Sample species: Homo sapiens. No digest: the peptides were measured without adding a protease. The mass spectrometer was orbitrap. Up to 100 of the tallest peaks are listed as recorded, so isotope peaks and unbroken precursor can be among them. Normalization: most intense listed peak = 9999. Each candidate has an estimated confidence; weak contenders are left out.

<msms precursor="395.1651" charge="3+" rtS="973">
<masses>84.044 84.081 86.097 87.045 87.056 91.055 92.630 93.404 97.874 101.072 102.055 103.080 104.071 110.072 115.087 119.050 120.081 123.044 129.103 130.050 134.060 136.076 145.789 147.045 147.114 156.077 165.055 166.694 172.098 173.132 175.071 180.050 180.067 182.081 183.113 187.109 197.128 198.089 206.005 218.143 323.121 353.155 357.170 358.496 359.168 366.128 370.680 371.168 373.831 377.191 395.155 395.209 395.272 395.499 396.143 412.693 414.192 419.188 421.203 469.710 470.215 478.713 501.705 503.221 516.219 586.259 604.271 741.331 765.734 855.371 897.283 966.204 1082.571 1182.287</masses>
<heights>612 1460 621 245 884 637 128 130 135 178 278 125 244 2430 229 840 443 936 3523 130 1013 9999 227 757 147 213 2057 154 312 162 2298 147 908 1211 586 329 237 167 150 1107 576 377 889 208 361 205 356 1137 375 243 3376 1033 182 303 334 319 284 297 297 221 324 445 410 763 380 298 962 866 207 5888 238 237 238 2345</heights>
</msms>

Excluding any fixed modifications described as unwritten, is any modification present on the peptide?
Yes. What should be reported: oxidation on M9.

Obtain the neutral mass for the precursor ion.
Neutral mass: 1182.473 Da; formula: (m/z − 1.00728) × 3.

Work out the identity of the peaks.
87.056 -> immonium N | 110.072 -> immonium H | 136.076 -> immonium Y | 175.071 -> a2 | 182.081 -> y1 | 353.155 -> internal-THN | 359.168 -> b3 | 371.168 -> b7(2+) | 373.831 -> p-CH4SO(3+) | 419.188 -> b8-H2O(2+) | 501.705 -> b9(2+) | 503.221 -> b5 | 516.219 -> y4-CH4SO | 586.259 -> b6-H2O | 604.271 -> b6 | 741.331 -> b7 | 855.371 -> b8

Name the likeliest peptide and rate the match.
DSRSGTHNM[Oxidation]Y
Probability correct: 99%
Other candidates: none

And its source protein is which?
Large ribosomal subunit protein eL20 (RPL18A, Q02543), residues 85 to 94.